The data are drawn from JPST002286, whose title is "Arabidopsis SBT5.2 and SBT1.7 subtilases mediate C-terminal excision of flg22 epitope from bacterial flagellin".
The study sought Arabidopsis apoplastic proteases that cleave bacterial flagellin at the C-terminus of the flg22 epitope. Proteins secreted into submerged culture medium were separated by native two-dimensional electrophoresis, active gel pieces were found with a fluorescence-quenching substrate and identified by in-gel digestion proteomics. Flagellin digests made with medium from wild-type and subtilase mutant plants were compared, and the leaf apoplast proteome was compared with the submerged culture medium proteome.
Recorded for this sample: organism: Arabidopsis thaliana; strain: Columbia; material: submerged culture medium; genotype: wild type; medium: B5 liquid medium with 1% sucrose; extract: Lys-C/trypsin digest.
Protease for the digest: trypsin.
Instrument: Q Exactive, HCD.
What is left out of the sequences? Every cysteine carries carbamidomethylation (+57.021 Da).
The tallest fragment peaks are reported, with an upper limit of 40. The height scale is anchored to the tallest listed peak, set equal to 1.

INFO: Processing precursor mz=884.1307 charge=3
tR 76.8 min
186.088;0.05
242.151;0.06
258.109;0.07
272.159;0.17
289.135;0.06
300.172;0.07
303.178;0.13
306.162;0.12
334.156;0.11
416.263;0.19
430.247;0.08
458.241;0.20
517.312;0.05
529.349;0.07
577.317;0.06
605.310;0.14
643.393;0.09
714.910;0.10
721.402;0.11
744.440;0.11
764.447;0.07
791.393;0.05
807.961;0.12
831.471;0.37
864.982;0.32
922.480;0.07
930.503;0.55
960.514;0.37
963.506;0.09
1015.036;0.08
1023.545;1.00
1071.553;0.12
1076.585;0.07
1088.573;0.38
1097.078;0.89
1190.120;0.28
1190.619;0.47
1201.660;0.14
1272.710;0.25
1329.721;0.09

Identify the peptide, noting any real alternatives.
TGLWFWMNSVRPVLNQGFGATIR
Match confidence: 0.99

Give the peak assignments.
517.312 y5; 721.402 y7; 963.506 y9; 1076.585 y10; 1272.710 y12; 714.910 y13²⁺; 764.447 y14²⁺; 807.961 y15²⁺; 864.982 y16²⁺; 930.503 y17²⁺; 1023.545 y18²⁺; 1097.078 y19²⁺; 1190.120 y20²⁺; 272.159 b3; 458.241 b4; 605.310 b5; 791.393 b6; 1015.036 y18-NH3²⁺; 1088.573 y19-NH3²⁺; 430.247 a4; 577.317 a5; 186.088 internal QG; 300.172 internal LW; 306.162 internal WF-CO; 334.156 internal WF; 1190.619 y20²⁺ 13C

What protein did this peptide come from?
Endochitinase At2g43590 (At2g43590, O24658, Arabidopsis thaliana), residues 203 to 225.

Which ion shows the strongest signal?
m/z 1023.545: y18²⁺, the last 18 residues (WMNSVRPVLNQGFGATIR), charge 2+.